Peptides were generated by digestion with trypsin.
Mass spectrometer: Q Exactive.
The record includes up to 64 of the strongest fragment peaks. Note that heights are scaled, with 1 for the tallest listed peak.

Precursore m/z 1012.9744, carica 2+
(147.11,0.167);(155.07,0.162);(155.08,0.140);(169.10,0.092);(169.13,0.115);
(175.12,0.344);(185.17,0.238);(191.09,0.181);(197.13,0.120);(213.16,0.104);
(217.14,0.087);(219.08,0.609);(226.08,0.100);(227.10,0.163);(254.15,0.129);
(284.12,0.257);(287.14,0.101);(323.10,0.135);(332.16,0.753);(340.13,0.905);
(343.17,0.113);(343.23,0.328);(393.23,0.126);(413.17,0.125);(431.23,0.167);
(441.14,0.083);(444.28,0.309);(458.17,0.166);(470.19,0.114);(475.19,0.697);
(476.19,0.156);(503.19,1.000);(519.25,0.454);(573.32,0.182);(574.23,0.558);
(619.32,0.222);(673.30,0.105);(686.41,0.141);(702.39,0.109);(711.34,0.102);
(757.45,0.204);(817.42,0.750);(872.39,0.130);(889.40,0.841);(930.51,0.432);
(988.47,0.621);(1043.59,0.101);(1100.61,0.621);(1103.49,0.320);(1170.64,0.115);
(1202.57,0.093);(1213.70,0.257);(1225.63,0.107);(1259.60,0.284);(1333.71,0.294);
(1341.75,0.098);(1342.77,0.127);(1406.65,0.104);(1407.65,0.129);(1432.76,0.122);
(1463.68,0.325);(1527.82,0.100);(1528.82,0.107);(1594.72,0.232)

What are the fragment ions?
175.12 is y1, 519.25 is y4, 889.40 is y8, 988.47 is y9, 1103.49 is y10, 1202.57 is y11, 1259.60 is y12, 1406.65 is y13, 1463.68 is y14, 1594.72 is y15, 219.08 is b2, 332.16 is b3, 431.23 is b4, 673.30 is y6-H2O, 191.09 is a2, 1407.65 is y13 isotope

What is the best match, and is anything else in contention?
SMLVMGFGVDVPTGDTNER [99%]
Probably mixed in: QNNYAVYNDAIAIETPVK, charge 2, m/z 1012.01; its peaks: 147.11 is y1, 343.23 is y3, 444.28 is y4, 573.32 is y5, 686.41 is y6, 757.45 is y7, 1170.64 is y11, 1333.71 is y12